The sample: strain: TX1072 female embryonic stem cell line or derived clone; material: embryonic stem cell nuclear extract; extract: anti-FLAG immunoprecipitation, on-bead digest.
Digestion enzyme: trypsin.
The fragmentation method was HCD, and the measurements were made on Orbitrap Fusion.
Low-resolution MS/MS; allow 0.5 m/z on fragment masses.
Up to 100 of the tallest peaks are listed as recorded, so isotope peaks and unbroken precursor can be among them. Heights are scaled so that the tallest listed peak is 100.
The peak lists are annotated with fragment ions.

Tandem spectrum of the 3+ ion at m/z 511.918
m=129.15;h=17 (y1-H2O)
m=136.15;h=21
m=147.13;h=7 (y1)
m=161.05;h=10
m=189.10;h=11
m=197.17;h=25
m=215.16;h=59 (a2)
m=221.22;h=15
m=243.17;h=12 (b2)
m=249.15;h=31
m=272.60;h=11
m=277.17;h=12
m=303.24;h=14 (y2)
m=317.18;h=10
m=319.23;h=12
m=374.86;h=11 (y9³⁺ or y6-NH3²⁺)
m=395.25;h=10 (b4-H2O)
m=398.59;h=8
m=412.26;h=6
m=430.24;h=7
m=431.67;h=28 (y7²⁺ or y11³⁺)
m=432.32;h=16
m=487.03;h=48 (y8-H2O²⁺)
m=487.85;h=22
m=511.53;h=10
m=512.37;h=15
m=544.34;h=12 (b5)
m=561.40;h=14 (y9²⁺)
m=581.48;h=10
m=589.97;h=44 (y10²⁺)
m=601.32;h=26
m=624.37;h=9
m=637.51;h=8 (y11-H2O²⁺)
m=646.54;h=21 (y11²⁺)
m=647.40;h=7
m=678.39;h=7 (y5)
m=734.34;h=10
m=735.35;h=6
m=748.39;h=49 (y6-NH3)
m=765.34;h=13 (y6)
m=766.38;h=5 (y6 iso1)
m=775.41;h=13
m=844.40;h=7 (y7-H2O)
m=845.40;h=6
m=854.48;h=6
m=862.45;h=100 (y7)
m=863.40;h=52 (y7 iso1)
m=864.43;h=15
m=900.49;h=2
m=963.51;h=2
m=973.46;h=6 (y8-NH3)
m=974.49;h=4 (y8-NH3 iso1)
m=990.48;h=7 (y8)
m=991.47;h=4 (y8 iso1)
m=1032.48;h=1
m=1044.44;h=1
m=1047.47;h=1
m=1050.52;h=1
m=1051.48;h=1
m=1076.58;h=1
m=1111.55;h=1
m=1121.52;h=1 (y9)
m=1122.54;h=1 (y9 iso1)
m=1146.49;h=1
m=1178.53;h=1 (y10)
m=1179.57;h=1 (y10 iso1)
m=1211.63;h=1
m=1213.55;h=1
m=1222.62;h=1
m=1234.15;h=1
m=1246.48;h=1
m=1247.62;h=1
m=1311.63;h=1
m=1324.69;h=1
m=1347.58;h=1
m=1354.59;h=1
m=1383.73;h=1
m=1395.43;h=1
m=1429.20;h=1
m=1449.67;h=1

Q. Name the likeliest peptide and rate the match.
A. EILGMQPSEMDRK
Conf.: 0.99

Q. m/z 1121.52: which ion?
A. It is y9 at m/z 1121.52: the last 9 residues (MQPSEMDRK), charge 1+.

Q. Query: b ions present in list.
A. b2 and b5.

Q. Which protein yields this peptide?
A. Sickle tail protein (Skt, A2AQ25), residues 77 to 89 (not unique: other genes encoding it, 1).

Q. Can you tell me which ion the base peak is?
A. For m/z 862.45, the assignment is y7: the last 7 residues (PSEMDRK), charge 1+.